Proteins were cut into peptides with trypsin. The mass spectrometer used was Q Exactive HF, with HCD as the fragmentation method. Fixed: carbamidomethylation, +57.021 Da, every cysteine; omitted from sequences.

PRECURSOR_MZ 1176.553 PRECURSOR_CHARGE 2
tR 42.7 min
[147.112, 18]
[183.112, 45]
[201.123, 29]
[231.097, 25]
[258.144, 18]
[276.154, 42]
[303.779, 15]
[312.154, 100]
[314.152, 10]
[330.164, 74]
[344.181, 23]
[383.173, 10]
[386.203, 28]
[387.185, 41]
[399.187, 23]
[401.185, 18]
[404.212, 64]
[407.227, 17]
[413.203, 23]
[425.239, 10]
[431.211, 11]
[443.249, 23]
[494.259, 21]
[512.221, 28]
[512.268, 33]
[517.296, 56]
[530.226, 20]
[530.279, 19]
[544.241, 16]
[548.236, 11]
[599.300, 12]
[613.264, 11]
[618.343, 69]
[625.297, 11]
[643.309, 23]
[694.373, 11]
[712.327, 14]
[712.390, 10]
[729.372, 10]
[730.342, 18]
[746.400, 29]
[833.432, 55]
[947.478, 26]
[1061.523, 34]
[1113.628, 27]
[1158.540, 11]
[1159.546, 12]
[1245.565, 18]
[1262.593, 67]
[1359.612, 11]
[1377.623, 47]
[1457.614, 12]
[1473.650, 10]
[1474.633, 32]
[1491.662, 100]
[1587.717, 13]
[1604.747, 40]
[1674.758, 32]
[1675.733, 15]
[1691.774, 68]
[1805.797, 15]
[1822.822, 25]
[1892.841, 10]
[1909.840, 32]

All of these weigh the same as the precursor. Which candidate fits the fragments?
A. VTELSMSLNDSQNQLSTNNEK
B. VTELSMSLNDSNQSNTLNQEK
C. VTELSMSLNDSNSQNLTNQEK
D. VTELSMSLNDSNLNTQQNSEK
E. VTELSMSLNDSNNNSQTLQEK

E - VTELSMSLNDSNNNSQTLQEK. Matched b and y ions stand at 13 for A, 15 for B, 15 for C, 14 for D and 20 for E.

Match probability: 0.99
Fragment matches:
- y1+, 147.112
- b2-H2O+, 183.112
- b2+, 201.123
- int(TE), 231.097
- y2-H2O+, 258.144
- y2+, 276.154
- b3-H2O+, 312.154
- b3+, 330.164
- int(TEL), 344.181
- y3-H2O+, 386.203
- y3-NH3+, 387.185
- y3+, 404.212
- b4-H2O+, 425.239
- int(TELS), 431.211
- b4+, 443.249
- b5-H2O+, 512.268
- y4+, 517.296
- b5+, 530.279
- y5+, 618.343
- b6-H2O+, 643.309
- y6-NH3+, 729.372
- b7-H2O+, 730.342
- y6+, 746.400
- y7+, 833.432
- y8+, 947.478
- y9+, 1061.523
- y10-NH3+, 1158.540
- y10-NH3+ 13C, 1159.546
- y11-NH3+, 1245.565
- y11+, 1262.593
- y12-H2O+, 1359.612
- y12+, 1377.623
- y13-H2O+, 1473.650
- y13-NH3+, 1474.633
- y13+, 1491.662
- y14-NH3+, 1587.717
- y14+, 1604.747
- y15-NH3+, 1674.758
- y15+, 1691.774
- y16-NH3+, 1805.797
- y16+, 1822.822
- y17+, 1909.840